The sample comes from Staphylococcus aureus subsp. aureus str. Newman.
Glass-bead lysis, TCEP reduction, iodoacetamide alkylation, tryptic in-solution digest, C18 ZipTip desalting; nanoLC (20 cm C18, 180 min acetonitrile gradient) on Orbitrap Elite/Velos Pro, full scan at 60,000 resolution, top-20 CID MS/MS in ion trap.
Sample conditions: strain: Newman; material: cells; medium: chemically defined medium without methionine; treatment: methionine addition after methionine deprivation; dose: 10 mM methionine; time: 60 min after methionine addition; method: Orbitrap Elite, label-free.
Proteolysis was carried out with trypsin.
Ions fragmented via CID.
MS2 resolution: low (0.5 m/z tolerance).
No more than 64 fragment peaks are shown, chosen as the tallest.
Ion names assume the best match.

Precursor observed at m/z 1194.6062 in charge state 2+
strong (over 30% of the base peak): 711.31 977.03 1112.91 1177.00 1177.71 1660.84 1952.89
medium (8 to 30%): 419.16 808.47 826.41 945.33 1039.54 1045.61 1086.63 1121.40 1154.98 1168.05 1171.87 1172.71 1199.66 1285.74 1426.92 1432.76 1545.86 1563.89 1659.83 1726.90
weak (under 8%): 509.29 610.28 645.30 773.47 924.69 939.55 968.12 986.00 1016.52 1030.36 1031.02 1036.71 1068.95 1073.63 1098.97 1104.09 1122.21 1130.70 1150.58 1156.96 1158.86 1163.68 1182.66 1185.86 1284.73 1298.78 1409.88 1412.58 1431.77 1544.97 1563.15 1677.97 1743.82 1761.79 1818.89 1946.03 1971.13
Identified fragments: y4 = 509.29, y5 +T = 610.28, y6 +T = 711.31, y7 +D = 826.41, y8 +L = 939.55, y9 +F = 1086.63, y10 +I = 1199.66, y11 +V = 1298.78, y12 +Q = 1426.92, y13 +H = 1563.89, y14 +Y = 1726.90, y16 +PE = 1952.89, y16++ = 977.03, y17++ +H = 1045.61, y19++ +GI = 1130.70, b14 = 1677.97, y10-NH3 = 1182.66, y12-NH3 = 1409.88, y16-H2O++ = 968.12, y17-H2O++ = 1036.71, b4-NH3 = 419.16, b6-NH3 = 645.30, b8-NH3 = 945.33, b9-NH3 = 1073.63, b10-NH3 = 1172.71, b11-H2O = 1284.73, b11-NH3 = 1285.74, b12-H2O = 1431.77, b12-NH3 = 1432.76, b13-H2O = 1544.97, b14-H2O = 1659.83, b14-NH3 = 1660.84, b15-NH3 = 1761.79, b7-NH3 or y7-H2O = 808.47, b13-NH3 or y13-H2O = 1545.86, precursor-H2O++ = 1185.86
Candidate: QGIHPEYHQVIFLDTTTNFK
P(correct): 99%
Alternative assignments: nothing close
Modified residues: none
Formula: C110H162N28O32
Theoretical neutral mass: 2387.1910 Da
Error: +2.9 ppm
Share of listed intensity explained: 62%
Bonds covered: 14 of 19
Observed mass: 2387.198 Da
Order not fixed by the main ion series: G2-I3, P5-E6, T17-K20